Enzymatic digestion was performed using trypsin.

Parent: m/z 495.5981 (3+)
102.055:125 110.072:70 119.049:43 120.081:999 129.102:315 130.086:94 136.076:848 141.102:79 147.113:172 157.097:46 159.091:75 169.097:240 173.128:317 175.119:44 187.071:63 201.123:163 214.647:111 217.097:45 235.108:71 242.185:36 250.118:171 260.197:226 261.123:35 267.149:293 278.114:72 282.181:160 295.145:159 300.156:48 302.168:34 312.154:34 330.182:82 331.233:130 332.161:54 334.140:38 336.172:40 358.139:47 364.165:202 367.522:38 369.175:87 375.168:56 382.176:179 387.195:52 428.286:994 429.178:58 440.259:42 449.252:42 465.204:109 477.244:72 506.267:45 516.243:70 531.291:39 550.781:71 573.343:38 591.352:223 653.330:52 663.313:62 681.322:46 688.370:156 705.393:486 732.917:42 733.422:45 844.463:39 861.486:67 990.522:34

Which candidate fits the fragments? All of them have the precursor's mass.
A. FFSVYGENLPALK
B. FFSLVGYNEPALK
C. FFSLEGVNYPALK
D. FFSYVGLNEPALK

C

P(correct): 0.99
What each peak is: 102.055 [immonium E]; 120.081 [immonium F]; 129.102 [y1-H2O]; 130.086 [y1-NH3]; 136.076 [immonium Y]; 141.102 [int PA-CO]; 147.113 [y1]; 157.097 [int GV]; 169.097 [int PA]; 173.128 [int SL-CO]; 187.071 [int EG]; 201.123 [int SL]; 214.647 [y4^2]; 217.097 [int FS-H2O]; 235.108 [int FS]; 242.185 [y2-H2O]; 250.118 [int NY-CO]; 260.197 [y2]; 261.123 [int YP]; 267.149 [a2]; 278.114 [int NY]; 282.181 [int PAL]; 295.145 [b2]; 300.156 [int LEG]; 331.233 [y3]; 332.161 [int YPA]; 364.165 [b3-H2O]; 375.168 [int NYP]; 382.176 [b3]; 428.286 [y4]; 591.352 [y5]; 653.330 [a6]; 663.313 [b6-H2O]; 681.322 [b6]; 688.370 [y6-NH3]; 705.393 [y6]; 844.463 [y8-NH3]; 861.486 [y8]; 990.522 [y9]